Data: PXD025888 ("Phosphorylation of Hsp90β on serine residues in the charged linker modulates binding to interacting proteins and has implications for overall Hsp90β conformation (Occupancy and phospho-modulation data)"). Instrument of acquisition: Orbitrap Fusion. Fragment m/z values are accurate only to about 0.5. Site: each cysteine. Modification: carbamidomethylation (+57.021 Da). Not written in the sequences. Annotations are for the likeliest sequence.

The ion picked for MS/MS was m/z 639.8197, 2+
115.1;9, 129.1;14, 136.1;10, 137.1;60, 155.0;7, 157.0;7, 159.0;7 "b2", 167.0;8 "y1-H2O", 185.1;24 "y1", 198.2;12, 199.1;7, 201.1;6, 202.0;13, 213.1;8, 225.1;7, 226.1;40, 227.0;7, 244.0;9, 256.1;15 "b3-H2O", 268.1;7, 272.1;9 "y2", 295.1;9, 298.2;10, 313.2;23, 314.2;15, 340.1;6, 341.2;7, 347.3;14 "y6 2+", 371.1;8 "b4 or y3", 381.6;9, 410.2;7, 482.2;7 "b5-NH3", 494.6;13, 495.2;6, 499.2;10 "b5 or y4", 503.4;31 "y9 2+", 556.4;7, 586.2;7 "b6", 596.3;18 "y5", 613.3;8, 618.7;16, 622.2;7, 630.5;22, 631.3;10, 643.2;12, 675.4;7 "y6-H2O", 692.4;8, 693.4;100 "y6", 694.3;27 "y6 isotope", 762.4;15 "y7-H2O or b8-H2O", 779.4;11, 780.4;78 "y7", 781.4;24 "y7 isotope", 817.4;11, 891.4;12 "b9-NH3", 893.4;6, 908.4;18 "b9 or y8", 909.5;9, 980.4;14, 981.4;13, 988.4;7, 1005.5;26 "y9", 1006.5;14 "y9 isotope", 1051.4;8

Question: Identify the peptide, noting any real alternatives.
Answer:
#1 ASDPQSPPQVSR[Label:13C(6)15N(4)] (very high, 99%)